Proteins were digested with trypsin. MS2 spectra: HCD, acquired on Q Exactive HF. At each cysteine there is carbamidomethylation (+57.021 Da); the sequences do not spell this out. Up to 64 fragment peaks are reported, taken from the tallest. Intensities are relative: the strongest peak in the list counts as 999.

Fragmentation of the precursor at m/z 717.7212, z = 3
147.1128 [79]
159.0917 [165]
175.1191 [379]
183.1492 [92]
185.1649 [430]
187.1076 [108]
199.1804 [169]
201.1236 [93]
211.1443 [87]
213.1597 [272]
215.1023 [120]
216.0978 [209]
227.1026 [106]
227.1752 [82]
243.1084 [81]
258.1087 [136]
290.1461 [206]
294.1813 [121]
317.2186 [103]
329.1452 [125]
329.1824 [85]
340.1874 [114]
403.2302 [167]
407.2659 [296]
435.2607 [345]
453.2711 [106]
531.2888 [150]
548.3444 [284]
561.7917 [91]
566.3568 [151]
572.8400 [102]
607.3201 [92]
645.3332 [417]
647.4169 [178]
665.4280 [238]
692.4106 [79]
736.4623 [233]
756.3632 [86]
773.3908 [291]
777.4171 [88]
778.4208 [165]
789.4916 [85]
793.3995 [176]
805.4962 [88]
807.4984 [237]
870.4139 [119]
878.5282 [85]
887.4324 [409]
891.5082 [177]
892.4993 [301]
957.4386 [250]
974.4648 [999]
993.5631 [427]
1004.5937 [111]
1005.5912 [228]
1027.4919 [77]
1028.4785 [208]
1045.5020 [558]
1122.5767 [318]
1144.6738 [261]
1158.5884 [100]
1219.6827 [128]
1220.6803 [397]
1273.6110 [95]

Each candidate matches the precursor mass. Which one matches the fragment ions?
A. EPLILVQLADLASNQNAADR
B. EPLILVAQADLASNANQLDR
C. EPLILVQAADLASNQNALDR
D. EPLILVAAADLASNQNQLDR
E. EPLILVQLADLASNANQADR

Candidate D: EPLILVAAADLASNQNQLDR. Ion matches (b and y): 8 for A, 12 for B, 9 for C, 21 for D and 8 for E.

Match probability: 99%
Peak labels: 175.1191 -> y(1) | 183.1492 -> int(PL-CO) | 185.1649 -> int(LV-CO) | 199.1804 -> int(LI-CO) | 211.1443 -> int(PL) | 213.1597 -> int(LV) | 227.1026 -> b(2) | 227.1752 -> int(LI) | 243.1084 -> int(NQ) | 258.1087 -> int(AAD) | 290.1461 -> y(2) | 329.1452 -> int(AAAD) | 340.1874 -> b(3) | 403.2302 -> y(3) | 435.2607 -> b(4)-H2O | 453.2711 -> b(4) | 531.2888 -> y(4) | 548.3444 -> b(5)-H2O | 566.3568 -> b(5) | 645.3332 -> y(5) | 647.4169 -> b(6)-H2O | 665.4280 -> b(6) | 736.4623 -> b(7) | 756.3632 -> y(6)-NH3 | 773.3908 -> y(6) | 789.4916 -> b(8)-H2O | 793.3995 -> y(15)++ | 807.4984 -> b(8) | 870.4139 -> y(7)-NH3 | 878.5282 -> b(9) | 887.4324 -> y(7) | 957.4386 -> y(8)-NH3 | 974.4648 -> y(8) | 993.5631 -> b(10) | 1027.4919 -> y(9)-H2O | 1028.4785 -> y(9)-NH3 | 1045.5020 -> y(9) | 1158.5884 -> y(10) | 1273.6110 -> y(11)